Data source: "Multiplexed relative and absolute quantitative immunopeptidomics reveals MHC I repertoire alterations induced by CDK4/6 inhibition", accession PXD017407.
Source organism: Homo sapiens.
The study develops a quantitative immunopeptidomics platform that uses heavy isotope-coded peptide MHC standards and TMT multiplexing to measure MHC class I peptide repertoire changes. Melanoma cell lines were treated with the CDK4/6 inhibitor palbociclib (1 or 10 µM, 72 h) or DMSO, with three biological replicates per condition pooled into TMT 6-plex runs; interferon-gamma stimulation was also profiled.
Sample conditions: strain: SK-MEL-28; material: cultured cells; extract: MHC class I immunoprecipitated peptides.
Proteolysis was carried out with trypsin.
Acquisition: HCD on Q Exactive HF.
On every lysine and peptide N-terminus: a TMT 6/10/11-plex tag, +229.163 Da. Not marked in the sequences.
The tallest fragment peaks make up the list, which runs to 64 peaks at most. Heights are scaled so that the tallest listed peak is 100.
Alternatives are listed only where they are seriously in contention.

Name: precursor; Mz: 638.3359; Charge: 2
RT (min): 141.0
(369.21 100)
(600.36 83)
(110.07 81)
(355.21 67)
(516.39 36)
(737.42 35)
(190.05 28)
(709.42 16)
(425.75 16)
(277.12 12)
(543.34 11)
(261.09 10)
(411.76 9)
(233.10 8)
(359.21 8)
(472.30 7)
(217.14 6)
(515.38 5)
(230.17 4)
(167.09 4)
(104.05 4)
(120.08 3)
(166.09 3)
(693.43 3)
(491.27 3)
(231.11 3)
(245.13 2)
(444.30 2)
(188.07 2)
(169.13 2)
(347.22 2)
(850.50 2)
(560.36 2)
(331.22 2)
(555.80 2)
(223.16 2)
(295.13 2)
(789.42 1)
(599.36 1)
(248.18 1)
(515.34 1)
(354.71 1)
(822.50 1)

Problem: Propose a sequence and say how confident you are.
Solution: EIAGHIMEF (confidence 99%)

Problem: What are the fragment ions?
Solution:
369.21	b5++
600.36	b4+
110.07	imm. H
737.42	b5+
709.42	a5+
425.75	b6++
277.12	y2-H2O+
543.34	b3+
261.09	int(ME)
233.10	int(ME-CO)
359.21	b1+
472.30	b2+
217.14	int(IM-CO)
230.17	tag ion
104.05	imm. M
120.08	imm. F
166.09	y1+
491.27	b7++
245.13	int(IM)
444.30	a2+
850.50	b6+
331.22	a1+
555.80	b8++
295.13	y2+
515.34	a3+
822.50	a6+

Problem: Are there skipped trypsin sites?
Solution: No missed sites.

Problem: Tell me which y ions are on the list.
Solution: y1 and y2.